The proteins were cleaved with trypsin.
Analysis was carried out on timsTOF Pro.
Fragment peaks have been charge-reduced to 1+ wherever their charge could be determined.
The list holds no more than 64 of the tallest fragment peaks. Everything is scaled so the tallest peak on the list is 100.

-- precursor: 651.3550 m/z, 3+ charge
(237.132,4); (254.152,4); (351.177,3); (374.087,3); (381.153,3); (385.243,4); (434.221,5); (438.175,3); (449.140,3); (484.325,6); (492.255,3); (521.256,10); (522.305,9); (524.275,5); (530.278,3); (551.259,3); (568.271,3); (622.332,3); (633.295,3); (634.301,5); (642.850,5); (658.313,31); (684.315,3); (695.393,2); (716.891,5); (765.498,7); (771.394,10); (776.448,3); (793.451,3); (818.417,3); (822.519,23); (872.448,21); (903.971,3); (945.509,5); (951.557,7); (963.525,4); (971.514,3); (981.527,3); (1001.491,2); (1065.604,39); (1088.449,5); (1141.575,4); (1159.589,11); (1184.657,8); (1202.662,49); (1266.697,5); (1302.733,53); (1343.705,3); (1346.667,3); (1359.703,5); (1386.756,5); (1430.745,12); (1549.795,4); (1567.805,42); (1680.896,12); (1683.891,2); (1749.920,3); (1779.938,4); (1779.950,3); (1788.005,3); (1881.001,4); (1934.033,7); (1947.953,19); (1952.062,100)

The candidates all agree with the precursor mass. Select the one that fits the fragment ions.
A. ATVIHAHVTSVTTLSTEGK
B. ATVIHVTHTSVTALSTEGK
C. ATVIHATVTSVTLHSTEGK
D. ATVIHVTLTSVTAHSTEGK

ATVIHATVTSVTLHSTEGK (C). Series b and y, matched ions: 10 for A, 10 for B, 17 for C and 10 for D.

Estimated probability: 0.99
Annotation: 434.22 (y4+), 521.26 (y5+), 658.31 (y6+), 771.39 (y7+), 872.45 (y8+), 971.51 (y9+), 1159.59 (y11+), 1359.70 (y13+), 1430.75 (y14+), 1567.81 (y15+), 1680.90 (y16+), 1779.95 (y17+), 1881.00 (y18+), 385.24 (b4+), 522.31 (b5+), 793.45 (b8+), 981.53 (b10+), 1141.58 (y11-H2O+), 1549.80 (y15-H2O+), 254.15 (b3-H2O+), 963.53 (b10-H2O+)